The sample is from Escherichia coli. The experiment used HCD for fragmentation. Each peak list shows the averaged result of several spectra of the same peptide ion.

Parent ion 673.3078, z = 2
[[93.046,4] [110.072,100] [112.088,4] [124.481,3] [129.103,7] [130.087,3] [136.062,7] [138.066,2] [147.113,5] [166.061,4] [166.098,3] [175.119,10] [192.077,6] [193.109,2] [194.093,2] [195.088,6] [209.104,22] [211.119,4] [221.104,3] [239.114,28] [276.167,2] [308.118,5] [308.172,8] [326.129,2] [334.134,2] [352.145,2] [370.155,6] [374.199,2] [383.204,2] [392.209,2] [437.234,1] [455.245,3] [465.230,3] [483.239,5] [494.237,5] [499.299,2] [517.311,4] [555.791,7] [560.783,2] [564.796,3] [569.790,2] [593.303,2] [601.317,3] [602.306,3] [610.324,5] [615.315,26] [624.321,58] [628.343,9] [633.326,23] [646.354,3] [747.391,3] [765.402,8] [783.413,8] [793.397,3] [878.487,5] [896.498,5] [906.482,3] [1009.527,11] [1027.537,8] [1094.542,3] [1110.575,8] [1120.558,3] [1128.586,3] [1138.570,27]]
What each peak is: Imm-H 110.072, Imm-R-NH3 112.088, y1 175.119, a2 211.119, b2-H2O 221.104, b2 239.114, y2 276.167, b3-H2O 352.145, b3 370.155, a4 455.245, b4-H2O 465.230, b4 483.239, y4-H2O 499.299, y4 517.311, prec-H3PO4++ 624.321, y5-H2O 628.343, y5 646.354
Interpretation: HTMIH[+79.9663]EQITR, probability 99%
Modified residues: phosphorylation on H5 | Molecular formula: C53H89N18O19PS | Theoretical neutral mass: 1344.6010 Da | Cleavages seen: 7 of 9 | Species: Escherichia coli | Residues whose order the peaks leave open: H1-T2, Q7-I8